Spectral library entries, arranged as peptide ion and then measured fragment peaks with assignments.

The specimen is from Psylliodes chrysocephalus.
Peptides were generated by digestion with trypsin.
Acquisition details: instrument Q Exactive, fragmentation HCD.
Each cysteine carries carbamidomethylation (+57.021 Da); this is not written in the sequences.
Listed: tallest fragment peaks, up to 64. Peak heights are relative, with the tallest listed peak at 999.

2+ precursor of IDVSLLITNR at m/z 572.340
84.081 ... 96
86.097 ... 999 immonium L/I
104.053 ... 63
110.072 ... 75
120.081 ... 221
129.102 ... 210
130.087 ... 68
136.076 ... 170
143.118 ... 75
145.097 ... 72
147.112 ... 158
157.133 ... 166
159.112 ... 72
173.092 ... 83
175.119 ... 104 y1
185.092 ... 67
185.128 ... 198
185.165 ... 465
187.108 ... 112
187.143 ... 67
197.128 ... 56
199.180 ... 101
200.139 ... 54
201.123 ... 184 a2
213.160 ... 392
215.140 ... 83
217.137 ... 164
227.175 ... 59
229.119 ... 200 b2
245.132 ... 69
249.159 ... 91
258.145 ... 122
282.181 ... 92
284.196 ... 90
308.159 ... 201
326.171 ... 252
351.204 ... 77
369.212 ... 52
371.228 ... 55
379.198 ... 304
390.211 ... 68 y3
397.207 ... 377 b4-18
446.751 ... 72
474.785 ... 237
494.764 ... 60
503.293 ... 121 y4
510.295 ... 105 b5-18
516.293 ... 95
563.285 ... 337
616.380 ... 180 y5
624.372 ... 72
634.323 ... 366
723.443 ... 116
729.468 ... 92 y6
747.405 ... 187
816.495 ... 139 y7
818.439 ... 53
827.435 ... 60
892.501 ... 70
915.561 ... 74 y8
930.548 ... 67
948.565 ... 186
1019.598 ... 64
1030.595 ... 59 y9
Conf.: 99%